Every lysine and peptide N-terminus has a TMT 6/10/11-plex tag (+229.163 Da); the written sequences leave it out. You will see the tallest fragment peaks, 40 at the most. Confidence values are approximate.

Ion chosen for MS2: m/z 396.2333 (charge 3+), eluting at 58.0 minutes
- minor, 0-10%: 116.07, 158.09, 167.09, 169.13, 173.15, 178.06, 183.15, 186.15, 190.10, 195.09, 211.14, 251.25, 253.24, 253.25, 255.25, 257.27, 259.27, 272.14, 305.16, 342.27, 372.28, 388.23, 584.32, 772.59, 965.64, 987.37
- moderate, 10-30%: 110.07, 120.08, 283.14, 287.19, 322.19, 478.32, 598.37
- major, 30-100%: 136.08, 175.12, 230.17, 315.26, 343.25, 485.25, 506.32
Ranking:
- IYPVYFR, 0.99
Elemental formula: C57[13C]4H88N11[15N]O12 | Backbone bonds with an ion: 6 of 6 | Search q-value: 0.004 | From protein: TMEM205-like domain-containing protein (KIW84_074683, A0A9D4ZYX6) | Position in protein: 372-378 | Neutral mass: 1185.678 Da
Fragment ions:
120.08  imm. F
136.08  imm. Y
158.09  y1-NH3
175.12  y1
230.17  intact tag
305.16  y2-NH3
315.26  a1
322.19  y2
343.25  b1
478.32  a2
485.25  y3
506.32  b2
584.32  y4

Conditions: The sample comes from Lathyrus oleraceus subsp. oleraceus. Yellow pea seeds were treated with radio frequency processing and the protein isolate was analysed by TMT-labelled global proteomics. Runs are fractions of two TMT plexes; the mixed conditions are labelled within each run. The sample: material: seed protein isolate. The proteins had been digested by trypsin. Instrument of acquisition: Q Exactive.